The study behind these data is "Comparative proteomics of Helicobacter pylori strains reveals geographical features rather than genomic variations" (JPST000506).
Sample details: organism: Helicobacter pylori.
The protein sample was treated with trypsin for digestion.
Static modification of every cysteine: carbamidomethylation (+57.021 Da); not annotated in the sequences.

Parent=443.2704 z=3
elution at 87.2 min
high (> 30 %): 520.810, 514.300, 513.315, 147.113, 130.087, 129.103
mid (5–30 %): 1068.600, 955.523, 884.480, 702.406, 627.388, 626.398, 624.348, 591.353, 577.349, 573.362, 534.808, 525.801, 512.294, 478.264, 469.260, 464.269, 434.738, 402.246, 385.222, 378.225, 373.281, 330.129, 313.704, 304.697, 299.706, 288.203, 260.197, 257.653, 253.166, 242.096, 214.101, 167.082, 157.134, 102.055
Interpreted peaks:
y1-NH3: 130.087
y1-H2O: 129.103
y1: 147.113
b4: 513.315
y9-H2O++: 520.810
y6: 702.406
y2: 260.197
b8++: 478.264
y5: 573.362
b9++: 534.808
b5-H2O++: 304.697
b5++: 313.704
b3: 385.222
b9: 1068.600
b8: 955.523
b2-NH3: 253.166
y3: 373.281
b5: 626.398
b10++: 591.353
imm E: 102.055
internal-EEA: 330.129
b8-H2O++: 469.260
b7: 884.480
b6++: 378.225
b9-H2O++: 525.801
Peptide call: LRDKLEEALLK
Confidence: 0.99
Other contenders: none
Monoisotopic mass: 1326.7871 Da
Bond coverage: 8 of 10
Order taken from the database: L1-D3